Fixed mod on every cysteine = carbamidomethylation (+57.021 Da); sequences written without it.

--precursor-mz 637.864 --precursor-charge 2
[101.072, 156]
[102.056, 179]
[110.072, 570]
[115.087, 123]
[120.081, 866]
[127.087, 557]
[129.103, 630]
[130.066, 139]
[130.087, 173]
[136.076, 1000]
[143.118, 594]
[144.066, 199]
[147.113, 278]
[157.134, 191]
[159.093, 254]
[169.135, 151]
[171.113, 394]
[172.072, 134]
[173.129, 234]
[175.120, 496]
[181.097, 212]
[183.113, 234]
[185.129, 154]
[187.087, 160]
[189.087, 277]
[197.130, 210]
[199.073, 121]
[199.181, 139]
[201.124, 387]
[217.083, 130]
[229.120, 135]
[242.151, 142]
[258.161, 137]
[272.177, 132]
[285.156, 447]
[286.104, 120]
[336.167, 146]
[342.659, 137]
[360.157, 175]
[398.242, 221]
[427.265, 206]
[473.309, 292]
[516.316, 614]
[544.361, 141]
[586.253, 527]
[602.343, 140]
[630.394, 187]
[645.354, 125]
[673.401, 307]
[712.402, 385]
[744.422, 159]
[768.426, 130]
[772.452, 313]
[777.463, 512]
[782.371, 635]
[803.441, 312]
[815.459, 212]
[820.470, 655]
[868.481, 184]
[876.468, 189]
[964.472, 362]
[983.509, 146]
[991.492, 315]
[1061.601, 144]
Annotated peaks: Imm-E = 102.06, Imm-F = 120.08, a2+ = 143.12, b2+ = 171.11, y1+ = 175.12, b3+ = 285.16, y4+ = 544.36, y10++ = 602.34, y5+ = 673.40, y6-NH3+ = 803.44, y6+ = 820.47
Top hit: AVNGLFEVVK(+43.01)R (fairly confident, 90%)
Theoretical neutral mass: 1273.7143 Da; Bond coverage: 7 of 10; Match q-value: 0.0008; Order not shown by the fragments: G4-L5, V8-K10

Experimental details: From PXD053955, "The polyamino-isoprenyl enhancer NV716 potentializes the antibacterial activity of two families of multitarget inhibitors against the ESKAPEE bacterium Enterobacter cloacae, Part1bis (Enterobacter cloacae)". Source organism: Enterobacter cloacae. The sample: strain: ATCC 23355; material: cell lysate; extract: streptavidin enrichment of click-labelled proteins. Digestion protease: trypsin. Measured on Q Exactive Plus. The software merged each recognised isotope cluster into one peak at charge 1.